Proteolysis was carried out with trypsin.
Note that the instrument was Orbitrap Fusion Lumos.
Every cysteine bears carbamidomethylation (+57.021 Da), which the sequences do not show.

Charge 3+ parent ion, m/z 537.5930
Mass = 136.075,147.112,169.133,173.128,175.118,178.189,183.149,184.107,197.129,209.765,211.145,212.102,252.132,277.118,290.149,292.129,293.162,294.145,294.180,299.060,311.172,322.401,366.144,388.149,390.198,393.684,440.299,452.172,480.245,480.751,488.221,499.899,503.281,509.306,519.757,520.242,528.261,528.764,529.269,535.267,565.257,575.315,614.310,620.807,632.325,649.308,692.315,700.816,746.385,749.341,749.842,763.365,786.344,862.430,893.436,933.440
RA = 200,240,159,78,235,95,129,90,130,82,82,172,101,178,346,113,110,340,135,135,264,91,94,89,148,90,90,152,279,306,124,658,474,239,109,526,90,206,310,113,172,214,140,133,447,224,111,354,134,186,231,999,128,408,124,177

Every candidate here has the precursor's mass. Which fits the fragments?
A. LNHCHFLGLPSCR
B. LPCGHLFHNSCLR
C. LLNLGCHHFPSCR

Choice B, LPCGHLFHNSCLR. The matched b and y ions number 4 for A, 10 for B and 2 for C.

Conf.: 99%
Explained peaks:
175.118: y1
183.149: a2
211.145: b2
393.684: y6++
499.899: y12+++
535.267: y4
565.257: b5
620.807: y10++
649.308: y5
692.315: y11-NH3++
700.816: y11++
749.341: y12++
749.842: y12++ isotope
933.440: y7